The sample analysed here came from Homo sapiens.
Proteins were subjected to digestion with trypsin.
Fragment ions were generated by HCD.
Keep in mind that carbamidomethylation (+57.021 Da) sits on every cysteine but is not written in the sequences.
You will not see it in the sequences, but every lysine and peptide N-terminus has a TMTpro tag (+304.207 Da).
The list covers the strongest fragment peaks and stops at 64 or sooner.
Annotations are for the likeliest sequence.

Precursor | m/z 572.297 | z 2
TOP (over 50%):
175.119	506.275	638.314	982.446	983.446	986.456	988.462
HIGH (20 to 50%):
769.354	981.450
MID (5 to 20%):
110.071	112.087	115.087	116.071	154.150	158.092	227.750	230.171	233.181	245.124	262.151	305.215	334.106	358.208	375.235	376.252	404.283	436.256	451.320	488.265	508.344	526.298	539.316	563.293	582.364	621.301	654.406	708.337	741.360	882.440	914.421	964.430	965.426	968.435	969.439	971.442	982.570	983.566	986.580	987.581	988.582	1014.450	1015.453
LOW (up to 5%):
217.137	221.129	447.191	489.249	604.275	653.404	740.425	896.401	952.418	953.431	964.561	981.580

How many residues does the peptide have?
A total of 7 residues.

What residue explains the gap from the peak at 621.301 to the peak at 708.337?
gap=87.036; residue=serine (S); residue mass=87.032

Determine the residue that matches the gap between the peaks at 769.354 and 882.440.
The gap equals 113.086 and corresponds to leucine or isoleucine (L/I), which has a residue mass of 113.084.

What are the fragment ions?
y(1)+ 175.12, y(2)+ 262.15, y(3)+ 375.24, y(4)+ 506.28, y(5)+ 621.30, y(6)+ 708.34, b(1)+ 436.26, b(3)+ 638.31, b(4)+ 769.35, b(5)+ 882.44, y(1)-NH3+ 158.09, y(2)-NH3+ 245.12, y(3)-NH3+ 358.21, y(4)-H2O+ 488.27, y(4)-NH3+ 489.25, y(5)-NH3+ 604.28, a(4)+ 741.36, parent-H2O++ 563.29, int(SDM) 334.11, int(SDML) 447.19, Imm-R-NH3 112.09, tag ion 305.22

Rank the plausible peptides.
MSDMLSR
Estimated probability: 98%
Alternative assignments: -

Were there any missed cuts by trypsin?
None were missed.

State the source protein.
DDB1- and CUL4-associated factor 6 (DCAF6, Q58WW2), residues 345 to 351.

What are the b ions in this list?
b1, b3, b4 and b5.